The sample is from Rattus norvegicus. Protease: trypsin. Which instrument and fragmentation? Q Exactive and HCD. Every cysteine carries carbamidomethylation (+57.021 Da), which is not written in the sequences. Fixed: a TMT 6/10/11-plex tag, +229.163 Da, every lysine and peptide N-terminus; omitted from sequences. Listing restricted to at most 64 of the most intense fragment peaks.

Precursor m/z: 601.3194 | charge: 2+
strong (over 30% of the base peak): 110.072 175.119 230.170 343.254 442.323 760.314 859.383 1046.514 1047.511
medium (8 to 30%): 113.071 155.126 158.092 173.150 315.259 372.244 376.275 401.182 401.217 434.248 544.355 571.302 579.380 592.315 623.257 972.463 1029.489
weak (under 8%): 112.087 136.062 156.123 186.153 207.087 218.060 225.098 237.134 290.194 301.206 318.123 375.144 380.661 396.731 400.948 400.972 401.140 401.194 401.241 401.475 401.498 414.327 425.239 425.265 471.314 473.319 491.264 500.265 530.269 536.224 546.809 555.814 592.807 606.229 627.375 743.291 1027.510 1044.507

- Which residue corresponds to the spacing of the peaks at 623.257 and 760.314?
  Between the peaks lies a gap of 137.057, matching histidine (H), for which the residue mass is 137.059.

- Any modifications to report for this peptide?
  No, nothing to report.

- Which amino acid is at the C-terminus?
  The residue is arginine (R).

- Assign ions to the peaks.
  230.170 -> whole tag | 343.254 -> b1 | 760.314 -> y7 | 442.323 -> b2 | 859.383 -> y8 | 110.072 -> Imm-H | 175.119 -> y1 | 315.259 -> a1 | 623.257 -> y6 | 579.380 -> b3 | 592.315 -> p-H2O++ | 434.248 -> b7++ | 158.092 -> y1-NH3 | 592.807 -> p-NH3++ | 414.327 -> a2 | 375.144 -> y3-NH3 | 112.087 -> Imm-R-NH3 | 225.098 -> internal HS | 536.224 -> y5 | 396.731 -> b6-H2O++ | 606.229 -> y6-NH3 | 743.291 -> y7-NH3 | 218.060 -> internal GC | 318.123 -> y2-NH3 | 425.239 -> b7-H2O++ | 237.134 -> internal VH | 1027.510 -> b8 | 380.661 -> y7++ | 207.087 -> internal HS-H2O

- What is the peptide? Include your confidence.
  LVHSGSGCR
Match probability: 99%

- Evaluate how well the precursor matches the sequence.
  The expected m/z is 601.3191, making the error +0.5 ppm.